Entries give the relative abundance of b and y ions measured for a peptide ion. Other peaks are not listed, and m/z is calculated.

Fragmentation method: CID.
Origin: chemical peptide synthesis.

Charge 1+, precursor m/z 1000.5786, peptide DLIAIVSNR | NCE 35
342.2024	70	b3
376.1939	10	y3
413.2395	170	b4
475.2623	20	y4
526.3235	80	b5
588.3464	20	y5
625.3920	40	b6
659.3835	30	y6
772.4676	30	y7
885.5516	999	y8

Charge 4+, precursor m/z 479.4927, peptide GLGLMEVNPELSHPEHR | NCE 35
171.1128	50	b2
228.1343	20	b3
341.2183	110	b4
367.8527	689	y9^3
381.6857	50	y6^2
405.8670	240	y10^3
438.2278	210	y7^2
438.8898	90	y11^3
472.2588	90	b5
502.7491	20	y8^2
525.5842	490	y13^3
551.2755	999	y9^2
563.2789	120	y14^3
582.2860	629	y15^3
601.3014	110	b6
608.2969	220	y10^2
657.8311	60	y11^2
700.3698	80	b7
722.3524	60	y12^2
787.8726	90	y13^2
814.4128	80	b8

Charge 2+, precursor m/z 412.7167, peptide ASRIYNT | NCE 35
120.0655	90	y1
159.0764	50	b2
214.6344	40	b4^2
234.1084	340	y2
296.1661	50	b5^2
315.1775	210	b3
333.6821	450	y5^2
353.1876	719	b6^2
377.1981	60	y6^2
397.1718	210	y3
428.2616	210	b4
510.2558	90	y4
591.3250	729	b5
666.3569	130	y5
705.3679	999	b6

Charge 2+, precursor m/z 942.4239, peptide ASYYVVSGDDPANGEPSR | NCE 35
359.2037	619	y3
471.7174	90	y9^2
485.2031	40	b4
488.2463	80	y4
529.2309	30	y10^2
545.2678	350	y5
584.2715	160	b5
650.7918	50	y13^2
659.3107	160	y6
683.3399	260	b6
770.3719	120	b7
781.8577	60	y15^2
827.3934	929	b8
863.3893	60	y16^2
1057.4473	799	b10
1114.4760	619	y11
1154.5000	40	b11
1201.5079	999	y12
1225.5371	130	b12
1300.5764	460	y13
1339.5801	100	b13
1396.6016	90	b14
1525.6442	490	b15
1562.7081	20	y15
1709.7289	40	b17
1725.7715	10	y16

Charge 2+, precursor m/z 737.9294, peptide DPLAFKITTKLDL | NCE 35
326.1711	40	b3
397.2082	70	b4
488.3079	20	y4
544.2766	50	b5
558.3266	30	b10^2
575.3475	20	y10^2
589.3555	40	y5
614.8687	140	b11^2
631.8896	50	y11^2
672.3715	370	b6
680.4160	999	y12^2
690.4033	50	y6
785.4556	50	b7
803.4873	60	y7
886.5033	30	b8
931.5823	50	y8
987.5510	20	b9
1078.6506	70	y9
1115.6459	30	b10
1149.6877	40	y10

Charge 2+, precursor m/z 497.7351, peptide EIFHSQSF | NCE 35
166.0863	559	y1
243.1339	50	b2
253.1183	719	y2
371.6796	40	b6^2
381.1768	80	y3
415.1956	729	b7^2
433.2138	30	y7^2
468.2089	40	y4
527.2612	30	b4
605.2678	30	y5
614.2933	240	b5
742.3519	999	b6
752.3362	150	y6
829.3839	320	b7

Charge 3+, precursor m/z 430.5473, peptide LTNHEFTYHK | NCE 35
142.5895	50	y2^2
147.1128	50	y1
215.1390	120	b2
224.1212	20	y3^2
274.6450	50	y4^2
284.1717	50	y2
298.1454	40	b5^2
348.1792	120	y5^2
371.6796	60	b6^2
412.7005	589	y6^2
422.2034	999	b7^2
447.2350	100	y3
466.2408	40	b4
481.2299	60	y7^2
503.7351	50	b8^2
538.2514	949	y8^2
548.2827	170	y4
572.2645	130	b9^2
588.7753	569	y9^2
595.2834	100	b5
695.3511	40	y5
742.3519	30	b6
824.3937	20	y6

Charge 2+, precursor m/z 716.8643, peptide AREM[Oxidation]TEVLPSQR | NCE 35
487.2623	400	y4
600.3464	200	y5
699.4148	999	y6
946.4662	400	b8

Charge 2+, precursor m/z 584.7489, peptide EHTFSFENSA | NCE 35
291.1299	30	y3
368.1565	20	b3
375.1663	20	b6^2
420.1725	40	y4
439.6876	20	b7^2
496.7090	30	b8^2
515.2249	30	b4
520.2276	10	y9^2
540.2251	999	b9^2
567.2409	190	y5
602.2569	50	b5
654.2729	20	y6
749.3253	70	b6
801.3414	10	y7
878.3679	100	b7
992.4108	90	b8